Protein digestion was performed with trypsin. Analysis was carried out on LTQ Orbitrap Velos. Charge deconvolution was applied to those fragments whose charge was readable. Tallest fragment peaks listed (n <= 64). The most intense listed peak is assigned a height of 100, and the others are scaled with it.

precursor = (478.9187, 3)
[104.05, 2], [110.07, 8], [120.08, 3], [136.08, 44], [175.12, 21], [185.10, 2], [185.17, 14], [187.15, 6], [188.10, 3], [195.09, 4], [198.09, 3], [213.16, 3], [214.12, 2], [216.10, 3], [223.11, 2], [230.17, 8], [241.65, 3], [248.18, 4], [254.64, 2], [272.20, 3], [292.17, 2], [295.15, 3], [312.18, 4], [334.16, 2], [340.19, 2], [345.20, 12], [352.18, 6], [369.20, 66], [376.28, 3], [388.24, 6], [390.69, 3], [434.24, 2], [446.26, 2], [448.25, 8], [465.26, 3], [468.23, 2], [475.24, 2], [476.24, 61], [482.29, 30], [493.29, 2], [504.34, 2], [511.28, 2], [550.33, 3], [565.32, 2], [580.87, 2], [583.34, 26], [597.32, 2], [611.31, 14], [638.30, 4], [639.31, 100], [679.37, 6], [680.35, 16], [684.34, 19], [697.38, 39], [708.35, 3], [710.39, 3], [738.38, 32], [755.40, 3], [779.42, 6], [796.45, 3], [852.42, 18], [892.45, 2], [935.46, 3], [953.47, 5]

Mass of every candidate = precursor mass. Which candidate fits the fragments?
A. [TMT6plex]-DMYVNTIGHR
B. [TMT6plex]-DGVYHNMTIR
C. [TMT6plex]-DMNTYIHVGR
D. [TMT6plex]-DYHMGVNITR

A = [TMT6plex]-DMYVNTIGHR.

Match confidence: very high
Fragment assignments: imm. M at 104.05; imm. H at 110.07; imm. Y at 136.08; y(1)+ at 175.12; y(3)++ at 185.10; int NT-CO at 188.10; int GH at 195.09; int NT-H2O at 198.09; int VN at 214.12; int NT at 216.10; intact tag at 230.17; y(4)++ at 241.65; y(5)++ at 292.17; y(2)-NH3+ at 295.15; y(2)+ at 312.18; y(6)-H2O++ at 340.19; b(1)+ at 345.20; y(3)-NH3+ at 352.18; y(3)+ at 369.20; a(2)+ at 448.25; y(4)-NH3+ at 465.26; b(2)+ at 476.24; y(4)+ at 482.29; y(5)-H2O+ at 565.32; y(5)+ at 583.34; a(3)+ at 611.31; b(3)+ at 639.31; y(6)-H2O+ at 679.37; y(6)-NH3+ at 680.35; y(6)+ at 697.38; b(4)+ at 738.38; y(7)-NH3+ at 779.42; y(7)+ at 796.45; b(5)+ at 852.42; b(6)-H2O+ at 935.46; b(6)+ at 953.47